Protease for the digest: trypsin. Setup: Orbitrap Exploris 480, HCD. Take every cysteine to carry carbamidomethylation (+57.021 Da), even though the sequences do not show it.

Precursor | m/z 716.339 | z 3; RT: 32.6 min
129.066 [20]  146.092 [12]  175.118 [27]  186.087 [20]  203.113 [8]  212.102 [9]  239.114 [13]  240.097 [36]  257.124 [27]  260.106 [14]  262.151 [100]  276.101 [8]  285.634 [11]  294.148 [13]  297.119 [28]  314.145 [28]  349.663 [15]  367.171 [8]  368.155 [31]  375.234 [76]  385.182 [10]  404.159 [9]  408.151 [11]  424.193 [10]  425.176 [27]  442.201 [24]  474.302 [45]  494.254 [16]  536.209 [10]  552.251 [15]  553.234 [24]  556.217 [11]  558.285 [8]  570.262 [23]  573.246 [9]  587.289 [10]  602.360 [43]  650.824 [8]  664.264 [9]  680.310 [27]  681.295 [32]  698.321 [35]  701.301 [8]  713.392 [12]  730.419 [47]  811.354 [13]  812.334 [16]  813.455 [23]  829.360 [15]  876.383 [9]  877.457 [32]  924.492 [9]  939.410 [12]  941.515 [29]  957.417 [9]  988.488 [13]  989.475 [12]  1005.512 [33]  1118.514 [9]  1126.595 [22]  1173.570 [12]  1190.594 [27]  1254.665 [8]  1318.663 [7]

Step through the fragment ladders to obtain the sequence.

The neutral mass calculated from the precursor m/z 716.339 and charge 3+ is 2145.995 Da.

The y-ion series, read from the C-terminus, with a start of 19.018 (water plus a proton):
y1 175.118: +156.100 = R
y2 262.151: +87.033 = S
y3 375.234: +113.083 = L/I
y4 474.302: +99.068 = V
y5 602.360: +128.058 = Q
y6 730.419: +128.059 = Q
y7 877.457: +147.038 = M(+15.99)
y8 1005.512: +128.055 = Q
y10 1190.594: +185.082 = perhaps A + N, or G + Q (order unknown)
Last y ion to whole peptide (MH+): 956.41 = a gap of unknown composition

b-ion series, N-terminus onward, starting at 1.007 (a proton):
b2 257.124: +256.117 = tentatively Q + Q
b3 385.182: +128.058 = Q
b4 442.201: +57.019 = G
b5 570.262: +128.061 = Q
b6 698.321: +128.059 = Q
b7 829.360: +131.039 = M
b8 957.417: +128.057 = Q

Putting the steps together: {256.117}QGQQMQ{185.082}QM[+15.9949]QQVLSR. This is not a full sequence. Any L could be I.

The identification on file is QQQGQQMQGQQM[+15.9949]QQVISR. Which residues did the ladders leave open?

256.117 = QQ (calculated 256.117)
185.082 = GQ (calculated 185.080)
Peptide mass: 2146.001 Da (calculated).

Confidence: near certain, 99%
Peak labels: y1 (175.118) | internal-QG (186.087) | b2-H2O (239.114) | b2-NH3 (240.097) | b2 (257.124) | internal-QM (260.106) | y2 (262.151) | internal-QM[+15.9949] (276.101) | internal-QQG (314.145) | b3-H2O (367.171) | b3-NH3 (368.155) | y3 (375.234) | b3 (385.182) | internal-QQM[+15.9949] (404.159) | b4-H2O (424.193) | b4-NH3 (425.176) | b4 (442.201) | y4 (474.302) | y8-H2O++ (494.254) | b5-H2O (552.251) | b5-NH3 (553.234) | y9-H2O++ (558.285) | b5 (570.262) | y10-NH3++ (587.289) | y5 (602.360) | y11-H2O++ (650.824) | b6-H2O (680.310) | b6-NH3 (681.295) | b6 (698.321) | y6-NH3 (713.392) | y6 (730.419) | b7-H2O (811.354) | b7-NH3 (812.334) | y7-CH4SO (813.455) | b7 (829.360) | y7 (877.457) | b8-H2O (939.410) | y8-CH4SO (941.515) | b8 (957.417) | y8-NH3 (988.488) | y8 (1005.512) | y10-CH4SO (1126.595) | y10-NH3 (1173.570) | y10 (1190.594)